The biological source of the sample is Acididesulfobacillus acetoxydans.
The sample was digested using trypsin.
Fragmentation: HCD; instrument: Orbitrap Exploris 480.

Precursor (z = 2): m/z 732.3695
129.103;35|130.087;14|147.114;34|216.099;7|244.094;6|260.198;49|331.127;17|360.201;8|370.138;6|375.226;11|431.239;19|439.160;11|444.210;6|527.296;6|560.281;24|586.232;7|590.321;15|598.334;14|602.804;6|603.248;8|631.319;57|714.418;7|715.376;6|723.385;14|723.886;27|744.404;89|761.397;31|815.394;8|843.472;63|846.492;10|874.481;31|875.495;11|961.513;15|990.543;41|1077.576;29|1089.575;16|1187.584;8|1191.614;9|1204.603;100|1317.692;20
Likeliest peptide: AGSGNSFVLAEAGAGR (firm)
Calculated mass: 1462.7165 Da | Bonds covered: 10 of 15 | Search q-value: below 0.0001 | Measured neutral mass: 1462.724 Da | Residues the ladder does not order: A1-S3, G13-R16
Assignments:
- b3, 216.099
- y4, 360.201
- b5-NH3, 370.138
- y5, 431.239
- y6, 560.281
- y7, 631.319
- y8, 744.404
- y9, 843.472
- y10, 990.543
- y11, 1077.576
- y12, 1191.614
Looks chimeric with: RQELAYLSQDLK, 2+, precursor 732.40. Ions: y1 147.114, y2 260.198, y3 375.226, b4 527.296, y5 590.321, b5 598.334, b6 761.397, b7 874.481, b8 961.513, b9 1089.575, b10 1204.603, b11 1317.692